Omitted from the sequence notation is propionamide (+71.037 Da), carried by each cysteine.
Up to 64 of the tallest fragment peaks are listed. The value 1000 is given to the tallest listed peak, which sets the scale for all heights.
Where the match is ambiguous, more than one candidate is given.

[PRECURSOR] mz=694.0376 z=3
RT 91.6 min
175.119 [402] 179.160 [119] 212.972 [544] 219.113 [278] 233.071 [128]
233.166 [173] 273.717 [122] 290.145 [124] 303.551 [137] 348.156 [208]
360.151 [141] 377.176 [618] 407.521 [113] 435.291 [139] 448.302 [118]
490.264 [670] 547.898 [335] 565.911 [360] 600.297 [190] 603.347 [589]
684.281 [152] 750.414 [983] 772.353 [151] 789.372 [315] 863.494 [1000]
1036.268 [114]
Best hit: FAEVENVVDTILFLLSDR (0.99)
Chemical formula: C95H150N22O30; Monoisotopic mass: 2079.0888 Da; Error: +1.0 ppm; Matched intensity: 67%; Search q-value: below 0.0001; From protein: L-xylulose reductase (DCXR, Q1JP75); Location: 209-226; Organism: Bos taurus; Measured neutral mass: 2079.091 Da; Order taken from the database: F1-A2, V4-V7, V8-I11
Peak annotations:
y1: 175.12
b2: 219.11
y2: 290.15
b3: 348.16
y3-NH3: 360.15
y3: 377.18
y4: 490.26
y5: 603.35
y6: 750.41
b7-NH3: 772.35
b7: 789.37
y7: 863.49

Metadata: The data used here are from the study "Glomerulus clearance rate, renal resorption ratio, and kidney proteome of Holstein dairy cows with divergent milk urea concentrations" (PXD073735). The sample material stems from Bos taurus. Proteolysis was carried out with trypsin. Analysis was carried out on Q Exactive HF.